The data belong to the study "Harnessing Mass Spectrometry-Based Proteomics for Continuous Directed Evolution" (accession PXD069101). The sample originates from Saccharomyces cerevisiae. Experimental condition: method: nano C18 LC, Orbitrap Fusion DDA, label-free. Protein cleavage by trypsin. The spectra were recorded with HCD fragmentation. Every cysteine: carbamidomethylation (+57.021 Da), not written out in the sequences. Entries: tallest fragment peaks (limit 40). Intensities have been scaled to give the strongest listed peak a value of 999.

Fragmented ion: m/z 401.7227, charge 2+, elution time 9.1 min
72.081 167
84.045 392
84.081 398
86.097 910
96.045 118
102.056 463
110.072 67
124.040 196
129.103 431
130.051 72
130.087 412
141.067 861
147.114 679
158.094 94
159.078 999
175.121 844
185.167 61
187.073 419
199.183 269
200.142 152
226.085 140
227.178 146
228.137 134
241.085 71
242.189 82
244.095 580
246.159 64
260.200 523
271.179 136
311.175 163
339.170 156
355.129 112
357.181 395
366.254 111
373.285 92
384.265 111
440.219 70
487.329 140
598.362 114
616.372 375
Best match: GEENIIK
Probability correct: 70%
Next best: GEENLIK (confidence 30%)
Observed mass: 801.431 Da
Peak assignments for the leading candidate:
72.081 167 none
84.045 392 imm(E-H2O)
84.081 398 imm(K-NH3)
86.097 910 imm(L/I)
96.045 118 none
102.056 463 imm(E)
110.072 67 none
124.040 196 none
129.103 431 y1-H2O
130.051 72 none
130.087 412 y1-NH3
141.067 861 none
147.114 679 y1
158.094 94 none
159.078 999 a2
175.121 844 none
185.167 61 none
187.073 419 b2
199.183 269 none
200.142 152 none
226.085 140 none
227.178 146 none
228.137 134 none
241.085 71 none
242.189 82 y2-H2O
244.095 580 none
246.159 64 none
260.200 523 y2
271.179 136 none
311.175 163 none
339.170 156 int(ENI-H2O)
355.129 112 none
357.181 395 int(ENI)
366.254 111 none
373.285 92 y3
384.265 111 none
440.219 70 none
487.329 140 y4
598.362 114 y5-H2O
616.372 375 y5